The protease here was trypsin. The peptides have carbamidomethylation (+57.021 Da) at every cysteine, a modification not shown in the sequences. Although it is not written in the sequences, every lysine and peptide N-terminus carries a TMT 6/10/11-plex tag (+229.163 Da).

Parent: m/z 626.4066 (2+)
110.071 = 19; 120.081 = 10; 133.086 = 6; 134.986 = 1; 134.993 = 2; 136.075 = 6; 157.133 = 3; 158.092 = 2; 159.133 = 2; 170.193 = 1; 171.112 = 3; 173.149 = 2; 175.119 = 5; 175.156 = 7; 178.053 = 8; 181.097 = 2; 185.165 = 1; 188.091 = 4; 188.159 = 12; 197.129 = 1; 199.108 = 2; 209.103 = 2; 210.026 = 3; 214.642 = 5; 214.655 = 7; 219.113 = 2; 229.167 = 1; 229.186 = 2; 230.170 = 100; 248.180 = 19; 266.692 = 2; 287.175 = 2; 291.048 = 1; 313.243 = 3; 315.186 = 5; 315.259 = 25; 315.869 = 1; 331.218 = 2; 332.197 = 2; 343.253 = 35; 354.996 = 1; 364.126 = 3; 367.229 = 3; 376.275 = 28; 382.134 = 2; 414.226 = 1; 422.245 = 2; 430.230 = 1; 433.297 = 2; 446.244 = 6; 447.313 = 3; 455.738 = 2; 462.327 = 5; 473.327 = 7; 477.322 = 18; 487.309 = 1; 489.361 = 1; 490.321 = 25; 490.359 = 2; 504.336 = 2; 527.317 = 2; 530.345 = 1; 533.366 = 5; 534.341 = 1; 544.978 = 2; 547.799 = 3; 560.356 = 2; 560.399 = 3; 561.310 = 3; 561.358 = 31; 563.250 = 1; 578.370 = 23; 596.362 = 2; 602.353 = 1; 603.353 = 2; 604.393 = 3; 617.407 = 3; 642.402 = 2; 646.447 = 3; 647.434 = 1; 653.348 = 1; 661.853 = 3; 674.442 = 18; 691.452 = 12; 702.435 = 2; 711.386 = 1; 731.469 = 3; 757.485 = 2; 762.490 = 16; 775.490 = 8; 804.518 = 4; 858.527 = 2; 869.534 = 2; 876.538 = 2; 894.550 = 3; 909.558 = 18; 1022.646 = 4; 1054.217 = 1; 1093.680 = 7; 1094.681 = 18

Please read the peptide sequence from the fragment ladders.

Converting the precursor at m/z 626.4066 (2+) to neutral mass gives 1250.799 Da.

In the y series, reading runs from the C-terminus and begins at water plus a proton (19.018):
y1 376.275: +357.257 = K(+229.16)
y2 477.322: +101.047 = T
y3 578.370: +101.048 = T
y4 691.452: +113.082 = L/I
y5 762.490: +71.038 = A
y6 909.558: +147.068 = F
The whole peptide (MH+) lies 342.25 above the last y ion, matching L/I with the terminal +229.16

For the b series, read from the N-terminus and start from a proton (1.007):
b1 343.253: +342.246 = L/I with the terminal +229.16
b2 490.321: +147.068 = F
b3 561.358: +71.037 = A
b4 674.442: +113.084 = L/I
b5 775.490: +101.048 = T
b6 876.538: +101.048 = T
Final b -> MH+ less water: 357.26 = K(+229.16)

The matching sequence is LFALTTK, which has a calculated mass of 1250.800 Da. Telling L from I takes more than these masses.

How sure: almost certain
Annotated peaks:
| m/z | ion |
|---|---|
| 376.28 | y1 |
| 477.32 | y2 |
| 578.37 | y3 |
| 691.45 | y4 |
| 762.49 | y5 |
| 909.56 | y6 |
| 343.25 | b1 |
| 490.32 | b2 |
| 561.36 | b3 |
| 674.44 | b4 |
| 775.49 | b5 |
| 876.54 | b6 |
| 560.36 | y3-H2O |
| 757.49 | b5-H2O |
| 858.53 | b6-H2O |
| 315.26 | a1 |
| 462.33 | a2 |
| 533.37 | a3 |
| 646.45 | a4 |
| 219.11 | FA internal |
| 332.20 | FAL internal |
| 120.08 | immonium F |
| 230.17 | whole tag |